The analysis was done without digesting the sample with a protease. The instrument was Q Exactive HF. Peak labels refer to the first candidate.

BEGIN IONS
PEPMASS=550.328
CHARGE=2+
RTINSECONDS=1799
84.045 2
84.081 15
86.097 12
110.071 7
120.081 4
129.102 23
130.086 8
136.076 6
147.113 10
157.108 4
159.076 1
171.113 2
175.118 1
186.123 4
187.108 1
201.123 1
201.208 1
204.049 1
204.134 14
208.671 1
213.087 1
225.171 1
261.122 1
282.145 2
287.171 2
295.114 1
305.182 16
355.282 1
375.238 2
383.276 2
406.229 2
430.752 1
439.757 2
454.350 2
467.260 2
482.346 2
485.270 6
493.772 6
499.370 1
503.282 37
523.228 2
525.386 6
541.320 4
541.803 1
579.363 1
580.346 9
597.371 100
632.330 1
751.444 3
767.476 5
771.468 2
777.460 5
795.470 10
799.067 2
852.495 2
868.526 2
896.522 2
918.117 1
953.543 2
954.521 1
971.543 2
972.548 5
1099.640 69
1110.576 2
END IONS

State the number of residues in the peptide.
10 residues.

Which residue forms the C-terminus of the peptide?
Lysine [K].

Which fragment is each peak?
147.113 is y(1)+ +K, 204.134 is y(2)+ +G, 305.182 is y(3)+ +T, 406.229 is y(4)+ +T, 503.282 is y(5)+ +P, 383.276 is b(3)+ +RII, 482.346 is b(4)+ +V, 597.371 is b(5)+ +D, 795.470 is b(7)+ +PT, 896.522 is b(8)+ +T, 953.543 is b(9)+ +G, 129.102 is y(1)-H2O+, 130.086 is y(1)-NH3+, 186.123 is y(2)-H2O+, 187.108 is y(2)-NH3+, 287.171 is y(3)-H2O+, 485.270 is y(5)-H2O+, 579.363 is b(5)-H2O+, 580.346 is b(5)-NH3+, 777.460 is b(7)-H2O+, 439.757 is b(8)-H2O++, 355.282 is a(3)+, 454.350 is a(4)+, 767.476 is a(7)+, 868.526 is a(8)+, 541.320 is precursor-H2O++, 1099.640 is precursor+, 159.076 is int TG, 213.087 is int DP, 84.081 is Imm-K-NH3, 86.097 is Imm-L/I

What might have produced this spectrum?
{"RIIVDPTTGK": "confident, 99%"}

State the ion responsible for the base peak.
m/z 597.371: b(5)+, the first 5 residues (RIIVD), charge 1+.

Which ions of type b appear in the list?
b3, b4, b5, b7, b8 and b9.

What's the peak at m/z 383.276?
The signal at m/z 383.276 corresponds to b(3)+, namely the first 3 residues (RII), charge 1+.

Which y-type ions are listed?
y1, y2, y3, y4 and y5.